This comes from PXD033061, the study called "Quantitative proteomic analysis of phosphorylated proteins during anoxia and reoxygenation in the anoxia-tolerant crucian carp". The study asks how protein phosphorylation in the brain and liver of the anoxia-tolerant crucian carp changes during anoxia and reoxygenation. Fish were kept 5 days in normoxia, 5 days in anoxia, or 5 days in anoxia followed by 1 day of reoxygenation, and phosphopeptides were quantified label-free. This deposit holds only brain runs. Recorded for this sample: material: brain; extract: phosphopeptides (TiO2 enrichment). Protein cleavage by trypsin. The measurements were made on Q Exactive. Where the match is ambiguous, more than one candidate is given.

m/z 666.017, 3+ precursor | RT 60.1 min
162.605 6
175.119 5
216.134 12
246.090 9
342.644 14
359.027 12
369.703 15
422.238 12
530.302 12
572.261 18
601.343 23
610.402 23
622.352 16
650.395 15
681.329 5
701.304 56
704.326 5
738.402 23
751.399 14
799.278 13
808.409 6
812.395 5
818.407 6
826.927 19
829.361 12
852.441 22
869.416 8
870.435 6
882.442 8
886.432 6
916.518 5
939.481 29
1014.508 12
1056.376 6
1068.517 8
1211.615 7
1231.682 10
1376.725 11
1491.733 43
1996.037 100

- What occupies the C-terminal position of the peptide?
  R (arginine).

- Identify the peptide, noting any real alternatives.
  SKQEALKNDLMHALNQR
Probability correct: 99%

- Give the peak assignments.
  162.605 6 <none>
175.119 5 <y1>
216.134 12 <b2>
246.090 9 <none>
342.644 14 <none>
359.027 12 <none>
369.703 15 <y6^2>
422.238 12 <none>
530.302 12 <y4>
572.261 18 <none>
601.343 23 <y5>
610.402 23 <none>
622.352 16 <none>
650.395 15 <none>
681.329 5 <none>
701.304 56 <none>
704.326 5 <none>
738.402 23 <y6>
751.399 14 <none>
799.278 13 <none>
808.409 6 <none>
812.395 5 <none>
818.407 6 <y14-NH3^2>
826.927 19 <y14^2>
829.361 12 <none>
852.441 22 <none>
869.416 8 <none>
870.435 6 <none>
882.442 8 <y15-NH3^2>
886.432 6 <none>
916.518 5 <none>
939.481 29 <none>
1014.508 12 <b9>
1056.376 6 <none>
1068.517 8 <none>
1211.615 7 <y10>
1231.682 10 <none>
1376.725 11 <none>
1491.733 43 <none>
1996.037 100 <prec>

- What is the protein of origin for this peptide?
  F-actin-capping protein subunit beta (LOC113039355, A0A6P6IZ38, Carassius auratus), residues 253 to 269.